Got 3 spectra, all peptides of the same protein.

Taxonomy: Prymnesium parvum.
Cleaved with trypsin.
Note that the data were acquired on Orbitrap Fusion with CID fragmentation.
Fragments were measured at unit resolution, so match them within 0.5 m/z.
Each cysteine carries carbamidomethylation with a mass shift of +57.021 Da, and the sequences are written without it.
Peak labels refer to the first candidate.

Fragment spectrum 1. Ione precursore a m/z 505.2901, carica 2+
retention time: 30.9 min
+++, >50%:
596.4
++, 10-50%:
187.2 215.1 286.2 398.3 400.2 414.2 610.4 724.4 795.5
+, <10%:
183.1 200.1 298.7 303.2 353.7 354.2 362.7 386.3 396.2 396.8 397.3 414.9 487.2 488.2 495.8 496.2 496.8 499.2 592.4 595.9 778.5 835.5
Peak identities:
y2+ +QR	303.2
y3+ +P	400.2
y5+ +PV	596.4
y6+ +Q	724.4
y6++	362.7
y7+ +A	795.5
y7++	398.3
b2+ +TL	215.1
b3+ +A	286.2
b4+ +Q	414.2
b6+ +PV	610.4
b8+ +PQ	835.5
b4-H2O+	396.2
b6-H2O+	592.4
a2+	187.2
a4+	386.3
p-H2O++	496.2
Suggested sequence: TLAQPVPQR
Conf.: confident

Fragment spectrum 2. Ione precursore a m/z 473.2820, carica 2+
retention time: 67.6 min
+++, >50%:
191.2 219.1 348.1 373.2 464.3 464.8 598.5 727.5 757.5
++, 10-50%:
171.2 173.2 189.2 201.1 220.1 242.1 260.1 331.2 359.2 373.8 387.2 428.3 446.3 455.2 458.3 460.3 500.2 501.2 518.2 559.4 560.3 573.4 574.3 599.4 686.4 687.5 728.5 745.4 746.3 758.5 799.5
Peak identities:
y3+ +ALK	331.2
y4+ +E	460.3
y5+ +I	573.4
y6+ +L	686.4
y7+ +A	757.5
b2+ +ST	189.2
b4+ +AL	373.2
b8+	799.5
b2-H2O+	171.2
b3-H2O+	242.1
b3+ or y2+	260.1
p-H2O++	464.3
y5+ isotope	574.3
y6+ isotope	687.5
y7+ isotope	758.5
Suggested sequence: STALIEALK
Conf.: confident

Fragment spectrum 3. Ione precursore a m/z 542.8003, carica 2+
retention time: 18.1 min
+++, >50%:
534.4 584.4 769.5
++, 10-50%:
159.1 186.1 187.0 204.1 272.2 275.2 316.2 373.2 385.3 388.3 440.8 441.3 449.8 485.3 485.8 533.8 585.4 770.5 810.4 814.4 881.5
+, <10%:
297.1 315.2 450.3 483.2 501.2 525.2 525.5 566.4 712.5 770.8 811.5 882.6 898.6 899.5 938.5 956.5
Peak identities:
y2+ +GK	204.1
y3+ +A	275.2
y4+ +L	388.3
y6+ +PV	584.4
y7+ +K	712.5
y8+ +G	769.5
y8++	385.3
y9+ +E	898.6
y9++	449.8
y10++ +A	485.3
b2+ +DA	187.0
b3+ +E	316.2
b4+ +G	373.2
b5+ +K	501.2
b8+ +PVL	810.4
b9+ +A	881.5
b10+ +G	938.5
y2-H2O+	186.1
y6-H2O+	566.4
b5-H2O+	483.2
a2+	159.1
p-H2O++	533.8
y6+ isotope	585.4
y8+ isotope	770.5
b8+ isotope	811.5
b9+ isotope	882.6
Suggested sequence: DAEGKPVLAGK
Conf.: confident

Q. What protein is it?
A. DJ-1/PfpI domain-containing protein (AB1Y20_009206, A0AB34K010).

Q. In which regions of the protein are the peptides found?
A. DAEGKPVLAGK (229-239), STALIEALK (316-324), TLAQPVPQR (518-526).

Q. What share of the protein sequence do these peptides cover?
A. In residues: 29 of 749, or 4%.